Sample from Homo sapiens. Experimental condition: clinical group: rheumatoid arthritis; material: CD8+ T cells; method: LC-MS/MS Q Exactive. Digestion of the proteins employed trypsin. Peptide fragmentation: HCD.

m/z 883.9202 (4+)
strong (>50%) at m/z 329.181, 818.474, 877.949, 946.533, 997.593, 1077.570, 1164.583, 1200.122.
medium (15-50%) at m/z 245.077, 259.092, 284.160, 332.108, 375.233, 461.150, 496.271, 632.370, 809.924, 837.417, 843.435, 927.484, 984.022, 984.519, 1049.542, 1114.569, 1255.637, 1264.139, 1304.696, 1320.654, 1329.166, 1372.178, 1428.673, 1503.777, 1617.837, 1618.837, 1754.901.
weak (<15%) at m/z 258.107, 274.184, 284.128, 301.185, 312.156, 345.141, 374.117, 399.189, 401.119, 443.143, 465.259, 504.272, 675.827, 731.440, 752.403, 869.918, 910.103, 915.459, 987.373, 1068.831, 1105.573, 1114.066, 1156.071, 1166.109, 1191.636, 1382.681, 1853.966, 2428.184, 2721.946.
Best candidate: TNISDEESEQATEMLVHNAQNLMQSVKETVR selected as M+1 (prob. 90%)
Formula: C144H239N43O56S2; Calculated mass: 3530.6617 Da; Backbone bonds with an ion: 21 of 30; Source protein: Vinculin (VCL, P18206); Location: 1077-1107; Taxon: Homo sapiens; Order taken from the database: T1-I3, S4-E7, S8-E9, A19-Q20, N21-L22, V30-R31
Peak annotations:
245.077 internal-DE
258.107 internal-EQ
259.092 internal-EE
274.184 y2
301.185 a3
312.156 b3-NH3
329.181 b3
332.108 internal-SDE
345.141 internal-SEQ
374.117 internal-DEE
375.233 y3
399.189 b4-NH3
461.150 internal-SDEE
465.259 y8-NH3++
504.272 y4
632.370 y5
731.440 y6
752.403 y13++
818.474 y7
877.949 y15++
927.484 y16++
946.533 y8
984.022 y17++
984.519 y17++ isotope
987.373 b9-H2O
1049.542 y18++
1077.570 y9
1105.573 y19-NH3++
1114.066 y19++
1114.569 y19++ isotope
1156.071 y20-NH3++
1164.583 y20++
1200.122 y21++
1255.637 y22-NH3++
1264.139 y22++
1304.696 y11
1372.178 y24++
1503.777 y13
1617.837 y14
1618.837 y14 isotope
1754.901 y15
1853.966 y16